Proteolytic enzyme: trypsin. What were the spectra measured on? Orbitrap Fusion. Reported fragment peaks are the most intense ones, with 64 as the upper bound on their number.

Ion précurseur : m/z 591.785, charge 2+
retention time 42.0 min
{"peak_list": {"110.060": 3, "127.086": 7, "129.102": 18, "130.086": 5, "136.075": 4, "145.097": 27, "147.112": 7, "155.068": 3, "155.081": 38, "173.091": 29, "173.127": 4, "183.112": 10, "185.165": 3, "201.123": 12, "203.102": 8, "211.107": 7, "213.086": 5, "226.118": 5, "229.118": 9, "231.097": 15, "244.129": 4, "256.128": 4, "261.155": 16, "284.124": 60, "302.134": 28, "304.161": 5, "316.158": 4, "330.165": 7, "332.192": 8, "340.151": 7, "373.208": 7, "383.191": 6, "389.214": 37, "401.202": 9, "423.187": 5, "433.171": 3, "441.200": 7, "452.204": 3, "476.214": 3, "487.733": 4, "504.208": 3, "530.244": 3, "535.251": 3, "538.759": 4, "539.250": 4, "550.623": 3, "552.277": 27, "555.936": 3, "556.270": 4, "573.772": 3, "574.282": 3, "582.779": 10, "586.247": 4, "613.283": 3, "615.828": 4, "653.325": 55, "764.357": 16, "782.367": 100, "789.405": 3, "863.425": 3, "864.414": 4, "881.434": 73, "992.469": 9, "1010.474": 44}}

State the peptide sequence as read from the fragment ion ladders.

Neutral mass 1181.555 Da (precursor m/z 591.785, 2+).

Series: y; read from: C-terminus; start: water plus a proton (19.018):
y1 147.112: +128.094 = K
y2 261.155: +114.043 = N
y3 332.192: +71.037 = A
y4 389.214: +57.022 = G
y5 552.277: +163.063 = Y
y6 653.325: +101.048 = T
y7 782.367: +129.042 = E
y8 881.434: +99.067 = V
y9 1010.474: +129.040 = E
From the last y ion to the whole peptide (MH+): 172.09 = tentatively A + T, order unknown

b ladder (N-terminus first), start = proton (1.007):
b2 173.091: +172.084 = tentatively A + T, order unknown
b3 302.134: +129.043 = E
b4 401.202: +99.068 = V
b5 530.244: +129.042 = E

The steps fix {172.084}EVETYGANK, where a mass stands for residues that they leave open.

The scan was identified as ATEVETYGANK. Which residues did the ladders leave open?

172.084 = AT (calculated 172.085)
Peptide mass: 1181.556 Da (calculated).

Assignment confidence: near certain, 99%
Matched peaks: 129.102 (y(1)-H2O), 130.086 (y(1)-NH3), 136.075 (imm. Y), 145.097 (a(2)), 147.112 (y(1)), 155.081 (b(2)-H2O), 173.091 (b(2)), 201.123 (internal-EV-CO), 203.102 (internal-TE-CO), 211.107 (internal-EV-H2O), 213.086 (internal-TE-H2O), 229.118 (internal-EV), 231.097 (internal-TE), 244.129 (y(2)-NH3), 261.155 (y(2)), 284.124 (b(3)-H2O), 302.134 (b(3)), 330.165 (internal-TEV), 332.192 (y(3)), 373.208 (a(4)), 383.191 (b(4)-H2O), 389.214 (y(4)), 401.202 (b(4)), 530.244 (b(5)), 535.251 (y(5)-NH3), 552.277 (y(5)), 556.270 (y(10)++), 582.779 (prec-H2O++), 613.283 (b(6)-H2O), 653.325 (y(6)), 764.357 (y(7)-H2O), 782.367 (y(7)), 863.425 (y(8)-H2O), 864.414 (y(8)-NH3), 881.434 (y(8)), 992.469 (y(9)-H2O), 1010.474 (y(9))